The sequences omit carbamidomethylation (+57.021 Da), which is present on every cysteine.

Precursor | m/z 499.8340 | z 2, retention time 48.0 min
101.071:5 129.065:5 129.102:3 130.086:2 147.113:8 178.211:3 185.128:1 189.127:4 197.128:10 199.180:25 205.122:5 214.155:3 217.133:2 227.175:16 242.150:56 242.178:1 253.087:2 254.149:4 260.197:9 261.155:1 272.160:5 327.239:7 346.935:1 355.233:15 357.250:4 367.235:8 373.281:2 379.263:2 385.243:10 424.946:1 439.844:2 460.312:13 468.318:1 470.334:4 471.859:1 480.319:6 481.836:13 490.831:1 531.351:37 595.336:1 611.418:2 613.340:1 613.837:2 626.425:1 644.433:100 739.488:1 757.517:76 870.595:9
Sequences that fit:
1. GAIIIASLIK - almost certain, 99%
PTMs: none
Elemental formula: C47H87N11O12
Observed mass: 997.653 Da
Cleavage: one end was not made by the enzyme
Residues whose order the peaks leave open: G1-A2
Peak annotations: 101.07 -> a2, 129.07 -> b2, 129.10 -> y1-H2O, 130.09 -> y1-NH3, 147.11 -> y1, 185.13 -> int(AI), 199.18 -> int(II-CO), 214.16 -> a3, 227.18 -> int(II), 242.15 -> b3, 254.15 -> int(IAS-H2O), 260.20 -> y2, 272.16 -> int(IAS), 327.24 -> a4, 355.23 -> b4, 373.28 -> y3, 379.26 -> y7 2+, 385.24 -> int(IIAS), 460.31 -> y4, 468.32 -> b5, 490.83 -> precursor-H2O 2+, 531.35 -> y5, 626.43 -> y6-H2O, 644.43 -> y6, 757.52 -> y7, 870.60 -> y8

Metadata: For these measurements the instrument was Orbitrap Fusion ETD and fragmentation was done by HCD. The sample consists of synthetic peptides.